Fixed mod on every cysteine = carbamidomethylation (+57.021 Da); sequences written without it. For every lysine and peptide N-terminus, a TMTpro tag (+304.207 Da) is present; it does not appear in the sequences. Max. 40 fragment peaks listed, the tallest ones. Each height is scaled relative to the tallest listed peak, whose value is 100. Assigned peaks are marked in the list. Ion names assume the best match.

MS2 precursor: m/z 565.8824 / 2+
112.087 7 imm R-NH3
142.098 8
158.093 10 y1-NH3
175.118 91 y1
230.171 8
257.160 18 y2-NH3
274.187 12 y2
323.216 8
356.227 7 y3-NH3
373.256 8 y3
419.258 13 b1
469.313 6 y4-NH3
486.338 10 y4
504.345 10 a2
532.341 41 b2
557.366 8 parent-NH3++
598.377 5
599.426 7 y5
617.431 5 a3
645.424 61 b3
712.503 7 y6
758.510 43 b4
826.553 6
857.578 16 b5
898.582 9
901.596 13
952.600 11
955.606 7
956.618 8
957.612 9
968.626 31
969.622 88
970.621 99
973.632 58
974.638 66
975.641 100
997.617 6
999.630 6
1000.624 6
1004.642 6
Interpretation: NLILVVR
Certainty: confident, 99%
Mods: only the fixed ones
Molecular formula: C46[13C]7H96N12[15N]2O12
Protein match: Clathrin heavy chain 1 (CLTC, Q00610)
Position in protein: 831-837
Organism: Homo sapiens
Neutral mass: 1129.750 Da

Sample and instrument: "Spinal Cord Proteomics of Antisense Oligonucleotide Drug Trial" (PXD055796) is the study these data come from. Organism of origin: Homo sapiens. Sample details: run type: fraction series; material: spinal cord tissue; extract: high-pH reversed-phase peptide fraction; fraction: 24. The proteins were cleaved with trypsin. Acquisition: HCD on Orbitrap Astral.